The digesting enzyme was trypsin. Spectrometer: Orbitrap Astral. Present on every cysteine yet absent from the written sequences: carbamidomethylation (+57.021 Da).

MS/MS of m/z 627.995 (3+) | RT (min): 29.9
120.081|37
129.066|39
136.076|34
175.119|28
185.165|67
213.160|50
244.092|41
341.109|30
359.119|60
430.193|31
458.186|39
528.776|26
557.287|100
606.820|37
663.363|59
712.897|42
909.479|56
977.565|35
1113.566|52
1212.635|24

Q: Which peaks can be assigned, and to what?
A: 175.119 -> y1; 909.479 -> y8; 528.776 -> y9++; 1113.566 -> y10; 557.287 -> y10++; 1212.635 -> y11; 606.820 -> y11++; 663.363 -> y12++; 712.897 -> y13++; 129.066 -> b2; 244.092 -> b3; 359.119 -> b4; 458.186 -> b5; 341.109 -> b4-H2O; 430.193 -> a5; 185.165 -> internal VL-CO; 213.160 -> internal VL; 120.081 -> immonium F

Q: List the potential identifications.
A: AGDDVVLVGFGTFSVKDR
Probability correct: 0.99

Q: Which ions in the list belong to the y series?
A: y1, y8, y9, y10, y11, y12 and y13.

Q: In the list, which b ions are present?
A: b2, b3, b4 and b5.

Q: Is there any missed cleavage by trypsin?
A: missed=1; after K16.